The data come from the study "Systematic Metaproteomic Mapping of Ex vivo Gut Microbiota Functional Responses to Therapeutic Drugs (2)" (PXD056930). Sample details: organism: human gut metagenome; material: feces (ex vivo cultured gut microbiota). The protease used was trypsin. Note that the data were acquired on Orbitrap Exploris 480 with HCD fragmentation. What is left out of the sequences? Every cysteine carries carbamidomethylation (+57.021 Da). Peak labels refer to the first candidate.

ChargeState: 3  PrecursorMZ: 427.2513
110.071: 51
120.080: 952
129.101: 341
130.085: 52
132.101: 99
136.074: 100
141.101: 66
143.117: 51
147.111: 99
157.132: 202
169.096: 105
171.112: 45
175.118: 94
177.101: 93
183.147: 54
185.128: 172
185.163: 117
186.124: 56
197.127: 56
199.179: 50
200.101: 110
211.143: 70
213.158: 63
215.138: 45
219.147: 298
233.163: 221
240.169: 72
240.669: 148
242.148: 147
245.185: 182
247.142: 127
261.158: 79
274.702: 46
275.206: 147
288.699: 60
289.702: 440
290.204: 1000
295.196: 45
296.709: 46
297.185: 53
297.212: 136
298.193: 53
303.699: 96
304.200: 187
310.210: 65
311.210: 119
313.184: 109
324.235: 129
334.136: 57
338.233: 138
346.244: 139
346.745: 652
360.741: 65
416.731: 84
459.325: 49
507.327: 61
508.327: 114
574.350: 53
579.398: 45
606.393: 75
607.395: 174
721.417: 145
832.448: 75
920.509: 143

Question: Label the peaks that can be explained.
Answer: 147.111 = y1, 275.206 = y2, 459.325 = y4, 574.350 = y5, 721.417 = y6, 920.509 = y8, 247.142 = b2, 129.101 = y1-H2O, 130.085 = y1-NH3, 832.448 = y7-NH3, 416.731 = y7-NH3²⁺, 219.147 = a2, 313.184 = internal LAQ, 334.136 = internal FDA, 120.080 = immonium F

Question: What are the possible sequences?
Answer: VFLAQFDAIKK, 99%

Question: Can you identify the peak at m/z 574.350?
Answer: The peak at m/z 574.350 belongs to y5, i.e. the last 5 residues (DAIKK), charge 1+.

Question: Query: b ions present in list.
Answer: b2.